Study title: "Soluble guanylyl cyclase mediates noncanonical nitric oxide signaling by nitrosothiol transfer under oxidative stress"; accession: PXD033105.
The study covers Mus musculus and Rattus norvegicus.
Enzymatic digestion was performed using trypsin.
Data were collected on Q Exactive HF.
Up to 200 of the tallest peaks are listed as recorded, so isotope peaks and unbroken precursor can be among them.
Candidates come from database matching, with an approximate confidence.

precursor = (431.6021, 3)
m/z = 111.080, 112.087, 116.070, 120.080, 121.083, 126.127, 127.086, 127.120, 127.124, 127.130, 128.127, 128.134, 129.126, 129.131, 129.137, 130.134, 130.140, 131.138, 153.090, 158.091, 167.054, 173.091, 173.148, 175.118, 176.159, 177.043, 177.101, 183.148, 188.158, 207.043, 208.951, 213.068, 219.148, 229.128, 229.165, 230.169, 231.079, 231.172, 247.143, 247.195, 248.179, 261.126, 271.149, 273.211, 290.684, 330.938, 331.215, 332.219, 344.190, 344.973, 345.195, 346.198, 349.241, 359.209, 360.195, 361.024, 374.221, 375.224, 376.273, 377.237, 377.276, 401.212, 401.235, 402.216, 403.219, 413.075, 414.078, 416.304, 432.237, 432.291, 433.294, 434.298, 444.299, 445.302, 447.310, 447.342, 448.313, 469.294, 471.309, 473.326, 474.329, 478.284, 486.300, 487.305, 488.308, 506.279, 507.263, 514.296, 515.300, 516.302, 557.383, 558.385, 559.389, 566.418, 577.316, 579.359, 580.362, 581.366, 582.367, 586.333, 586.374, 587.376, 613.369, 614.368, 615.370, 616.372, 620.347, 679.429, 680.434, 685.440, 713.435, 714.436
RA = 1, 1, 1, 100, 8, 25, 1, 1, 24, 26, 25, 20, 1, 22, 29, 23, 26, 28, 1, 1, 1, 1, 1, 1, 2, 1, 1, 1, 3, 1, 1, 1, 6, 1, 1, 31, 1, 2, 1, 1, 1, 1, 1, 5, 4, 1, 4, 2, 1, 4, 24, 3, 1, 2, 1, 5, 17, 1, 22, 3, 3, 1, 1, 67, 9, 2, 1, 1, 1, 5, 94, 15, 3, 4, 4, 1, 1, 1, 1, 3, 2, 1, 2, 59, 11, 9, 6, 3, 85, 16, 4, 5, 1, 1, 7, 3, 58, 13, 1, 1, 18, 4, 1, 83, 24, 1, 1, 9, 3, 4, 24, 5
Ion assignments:
y1 +K[TMT6plex] 376.27
y2 +G 433.29
y3 +F 580.36
y3^2 290.68
y4 +V 679.43
b1 +[TMT6plex]-D 345.20
b2 +G 402.22
b3 +L 515.30
b4 +V 614.37
b5 +V 713.44
a2 374.22
a3 487.31
a4 586.37
a5 685.44
internal VF-CO 219.15
internal VF 247.14
Imm-F 120.08
tag ion 230.17
tag reporter 126.13
tag reporter 127.12
tag reporter 127.12
tag reporter 127.13
tag reporter 128.13
tag reporter 128.13
tag reporter 129.13
tag reporter 129.13
tag reporter 129.14
tag reporter 130.13
tag reporter 130.14
tag reporter 131.14
Imm-F 13C 121.08
tag ion 13C 231.17
b1 13C 346.20
a2 13C 375.22
y1 13C 377.28
b2 13C 403.22
y2 13C 434.30
a3 13C 488.31
b3 13C 516.30
y3 13C 581.37
y3 13C2 582.37
a4 13C 587.38
b4 13C 615.37
b4 13C2 616.37
y4 13C 680.43
b5 13C 714.44
Suggested sequence: [TMT6plex]-DGLVVFGK[TMT6plex]
Certainty: high, 99%
Alternative assignments: nothing close
Mods: a TMT 6/10/11-plex tag on the N-terminus and a TMT 6/10/11-plex tag on K8
Elemental formula: C55[13C]8H103N11[15N]2O15
Calculated monoisotopic mass: 1291.7906 Da
Mass error: -4.7 ppm
Intensity explained: 89%
Cleavages seen: 7 of 7
Another precursor seems to contribute: [TMT6plex]-FEAPLFNAR (3+), giving y1 175.12, y3 360.20, b2 506.28, y4 507.26, b3 577.32, y5 620.35